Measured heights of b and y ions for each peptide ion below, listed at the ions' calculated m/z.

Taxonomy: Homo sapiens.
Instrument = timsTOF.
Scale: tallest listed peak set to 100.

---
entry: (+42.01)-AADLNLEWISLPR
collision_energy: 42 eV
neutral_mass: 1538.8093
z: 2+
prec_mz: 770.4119
msms:
  300.12: 64  # b(3)
  413.20: 32  # b(4)
  472.29: 48  # y(4)
  527.25: 17  # b(5)
  585.37: 52  # y(5)
  640.33: 40  # b(6)
  769.37: 68  # b(7)
  771.45: 100  # y(6)
  900.49: 37  # y(7)
  1013.58: 47  # y(8)
  1127.62: 33  # y(9)
  1240.70: 44  # y(10)

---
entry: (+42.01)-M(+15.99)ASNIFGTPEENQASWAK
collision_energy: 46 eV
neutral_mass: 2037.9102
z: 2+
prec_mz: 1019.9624
msms:
  404.23: 81  # y(3)
  491.26: 99  # y(4)
  562.30: 66  # y(5)
  690.36: 29  # y(6)
  933.44: 65  # y(8)
  1062.49: 30  # y(9)
  1159.54: 56  # y(10)
  1260.59: 56  # y(11)
  1317.61: 100  # y(12)
  1464.68: 27  # y(13)
  1691.80: 92  # y(15)

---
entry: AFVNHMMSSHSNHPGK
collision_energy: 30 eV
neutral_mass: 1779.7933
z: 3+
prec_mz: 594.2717
msms:
  219.11: 75  # b(2)
  301.19: 46  # y(3)
  318.18: 43  # b(3)
  639.32: 18  # y(6)
  732.32: 41  # y(13)^2
  776.38: 37  # y(7)
  781.85: 39  # y(14)^2
  817.85: 100  # b(15)^2
  831.36: 29  # b(7)
  950.44: 21  # y(9)
  1005.43: 35  # b(9)
  1081.48: 92  # y(10)
  1142.49: 42  # b(10)
  1343.56: 50  # b(12)

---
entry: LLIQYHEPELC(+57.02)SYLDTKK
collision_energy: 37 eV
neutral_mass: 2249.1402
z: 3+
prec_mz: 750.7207
msms:
  227.18: 99  # b(2)
  376.26: 48  # y(3)
  384.22: 48  # y(6)^2
  468.32: 57  # b(4)
  491.28: 65  # y(4)
  507.75: 44  # y(8)^2
  564.29: 60  # y(9)^2
  604.37: 57  # y(5)
  767.43: 89  # y(6)
  810.39: 89  # y(13)^2
  854.46: 51  # y(7)
  880.44: 92  # b(14)^2
  891.92: 99  # y(14)^2
  897.48: 100  # b(7)
  937.95: 50  # b(15)^2
  955.95: 61  # y(15)^2
  1012.49: 23  # y(16)^2
  1014.49: 48  # y(8)
  1069.04: 55  # y(17)^2
  1123.58: 47  # b(9)
  1127.58: 32  # y(9)

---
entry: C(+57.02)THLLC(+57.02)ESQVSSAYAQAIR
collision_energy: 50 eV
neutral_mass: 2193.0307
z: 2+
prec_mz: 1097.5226
msms:
  359.24: 52  # y(3)
  399.14: 93  # b(3)
  512.23: 81  # b(4)
  625.31: 58  # b(5)
  721.40: 48  # y(6)
  792.44: 79  # y(7)
  966.50: 100  # y(9)
  1001.42: 38  # b(8)
  1280.66: 30  # y(12)

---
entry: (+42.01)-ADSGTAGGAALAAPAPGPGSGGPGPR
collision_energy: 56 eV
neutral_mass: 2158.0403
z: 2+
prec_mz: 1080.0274
msms:
  316.11: 47  # b(3)
  373.14: 41  # b(4)
  426.25: 45  # y(4)
  474.18: 19  # b(5)
  483.27: 45  # y(5)
  545.22: 51  # b(6)
  602.24: 8  # b(7)
  627.32: 54  # y(7)
  659.26: 74  # b(8)
  730.30: 94  # b(9)
  781.40: 38  # y(9)
  801.34: 89  # b(10)
  838.42: 52  # y(10)
  914.42: 68  # b(11)
  935.47: 100  # y(11)
  985.46: 45  # b(12)
  1006.51: 37  # y(12)
  1103.56: 91  # y(13)
  1174.60: 77  # y(14)
  1245.63: 51  # y(15)
  1358.72: 17  # y(16)
  1429.75: 38  # y(17)
  1500.79: 38  # y(18)
  1557.81: 38  # y(19)
  1614.83: 40  # y(20)

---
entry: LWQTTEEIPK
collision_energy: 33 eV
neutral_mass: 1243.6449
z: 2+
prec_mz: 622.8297
msms:
  244.17: 39  # y(2)
  300.17: 100  # b(2)
  357.25: 18  # y(3)
  428.23: 29  # b(3)
  486.29: 20  # y(4)
  529.28: 36  # b(4)
  615.33: 45  # y(5)
  716.38: 26  # y(6)
  817.43: 48  # y(7)
  888.41: 21  # b(7)
  945.49: 92  # y(8)
  1001.49: 13  # b(8)

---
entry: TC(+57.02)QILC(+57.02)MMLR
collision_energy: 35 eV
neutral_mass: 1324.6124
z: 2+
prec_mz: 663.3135
msms:
  262.09: 13  # b(2)
  390.14: 100  # b(3)
  419.24: 17  # y(3)
  503.23: 49  # b(4)
  550.28: 45  # y(4)
  616.31: 42  # b(5)
  710.31: 25  # y(5)
  776.34: 31  # b(6)
  823.40: 81  # y(6)
  936.48: 57  # y(7)
  1064.54: 47  # y(8)
  1151.51: 60  # b(9)

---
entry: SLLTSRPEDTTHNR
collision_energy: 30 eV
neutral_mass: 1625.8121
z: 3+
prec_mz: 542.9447
msms:
  426.22: 35  # y(3)
  500.26: 26  # b(9)^2
  527.27: 21  # y(4)
  606.79: 25  # y(10)^2
  628.32: 11  # y(5)
  657.31: 47  # y(11)^2
  658.39: 32  # b(6)
  713.86: 100  # y(12)^2
  743.34: 17  # y(6)
  770.40: 8  # y(13)^2
  969.44: 26  # y(8)
  999.51: 8  # b(9)

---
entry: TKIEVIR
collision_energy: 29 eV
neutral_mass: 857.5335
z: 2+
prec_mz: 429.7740
msms:
  230.15: 19  # b(2)
  343.23: 25  # b(3)
  387.27: 13  # y(3)
  472.28: 14  # b(4)
  516.31: 76  # y(4)
  629.40: 100  # y(5)
  757.49: 18  # y(6)

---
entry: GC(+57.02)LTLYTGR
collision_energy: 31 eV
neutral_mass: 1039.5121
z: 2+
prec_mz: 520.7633
msms:
  218.06: 27  # b(2)
  331.14: 26  # b(3)
  333.19: 8  # y(3)
  432.19: 27  # b(4)
  496.25: 90  # y(4)
  545.28: 20  # b(5)
  609.34: 44  # y(5)
  710.38: 100  # y(6)
  823.47: 50  # y(7)

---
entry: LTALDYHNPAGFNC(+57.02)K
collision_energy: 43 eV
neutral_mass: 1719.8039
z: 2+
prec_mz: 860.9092
msms:
  307.14: 48  # y(2)
  421.19: 10  # y(3)
  514.29: 43  # b(5)
  568.25: 8  # y(4)
  625.28: 75  # y(5)
  696.31: 29  # y(6)
  793.37: 100  # y(7)
  814.41: 56  # b(7)
  907.41: 39  # y(8)
  928.45: 19  # b(8)
  1044.47: 26  # y(9)
  1096.54: 54  # b(10)
  1207.53: 10  # y(10)

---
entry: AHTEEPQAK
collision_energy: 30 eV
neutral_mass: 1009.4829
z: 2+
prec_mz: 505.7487
msms:
  439.19: 85  # b(4)
  443.26: 87  # y(4)
  568.24: 46  # b(5)
  572.30: 100  # y(5)
  665.29: 97  # b(6)
  701.35: 13  # y(6)
  793.35: 58  # b(7)
  802.39: 54  # y(7)

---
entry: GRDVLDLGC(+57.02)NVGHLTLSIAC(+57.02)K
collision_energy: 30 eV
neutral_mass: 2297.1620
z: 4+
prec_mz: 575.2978
msms:
  428.23: 29  # b(4)
  541.31: 36  # b(5)
  578.30: 62  # y(5)
  656.34: 100  # b(6)
  656.86: 47  # y(12)^2
  691.38: 56  # y(6)
  765.38: 67  # y(14)^2
  769.42: 41  # b(7)
  792.43: 68  # y(7)
  826.44: 19  # b(8)